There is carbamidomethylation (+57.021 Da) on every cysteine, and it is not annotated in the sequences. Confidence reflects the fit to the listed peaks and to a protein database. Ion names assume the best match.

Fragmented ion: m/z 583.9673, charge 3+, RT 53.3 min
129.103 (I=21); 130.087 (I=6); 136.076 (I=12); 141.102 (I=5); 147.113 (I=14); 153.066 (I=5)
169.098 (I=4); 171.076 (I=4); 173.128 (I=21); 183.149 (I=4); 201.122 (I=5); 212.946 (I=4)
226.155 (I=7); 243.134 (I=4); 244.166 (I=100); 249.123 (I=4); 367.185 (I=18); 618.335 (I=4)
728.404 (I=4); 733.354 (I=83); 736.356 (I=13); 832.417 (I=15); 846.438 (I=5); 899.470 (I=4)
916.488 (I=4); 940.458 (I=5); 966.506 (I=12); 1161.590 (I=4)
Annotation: y1+ at 147.113, y2+ at 244.166, y6+ at 736.356, b5+ at 618.335, b6++ at 367.185, y1-H2O+ at 129.103, y1-NH3+ at 130.087, y2-H2O+ at 226.155, internal PA-CO at 141.102, internal PA at 169.098, internal LE at 243.134, internal TF at 249.123
Peptide call: FGRKEDPALETFDPK
Est. probability: 90%
Also possible: none
PTMs: none
Molecular formula: C79H120N20O25
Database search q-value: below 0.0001

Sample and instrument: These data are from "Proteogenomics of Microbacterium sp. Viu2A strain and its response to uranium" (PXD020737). Organism(s): Microbacterium sp. Sample conditions: strain: Viu2A. Enzymatic digestion was performed using trypsin. The peptides were measured on Q Exactive HF.